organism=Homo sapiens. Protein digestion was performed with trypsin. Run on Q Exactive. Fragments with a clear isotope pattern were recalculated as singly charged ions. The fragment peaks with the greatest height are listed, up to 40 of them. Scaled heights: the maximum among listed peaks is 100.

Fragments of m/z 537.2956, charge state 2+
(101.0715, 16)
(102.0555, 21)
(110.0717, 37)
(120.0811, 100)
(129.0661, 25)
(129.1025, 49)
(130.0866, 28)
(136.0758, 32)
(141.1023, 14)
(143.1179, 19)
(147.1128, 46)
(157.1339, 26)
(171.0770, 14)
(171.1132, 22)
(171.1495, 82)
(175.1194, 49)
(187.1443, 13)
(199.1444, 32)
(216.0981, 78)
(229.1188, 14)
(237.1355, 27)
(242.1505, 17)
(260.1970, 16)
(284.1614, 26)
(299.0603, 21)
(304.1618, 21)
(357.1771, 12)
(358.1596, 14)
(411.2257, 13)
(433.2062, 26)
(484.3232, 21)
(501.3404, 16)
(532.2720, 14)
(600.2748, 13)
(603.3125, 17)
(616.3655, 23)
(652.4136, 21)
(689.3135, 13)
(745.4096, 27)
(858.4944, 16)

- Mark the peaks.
  147.11 is y1, 260.20 is y2, 501.34 is y4, 616.37 is y5, 745.41 is y6, 858.49 is y7, 216.10 is b2, 129.10 is y1-H2O, 130.09 is y1-NH3, 357.18 is internal NIE, 358.16 is internal IED, 101.07 is immonium Q, 102.06 is immonium E

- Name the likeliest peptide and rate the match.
  1. TNIEDLQIK - 99%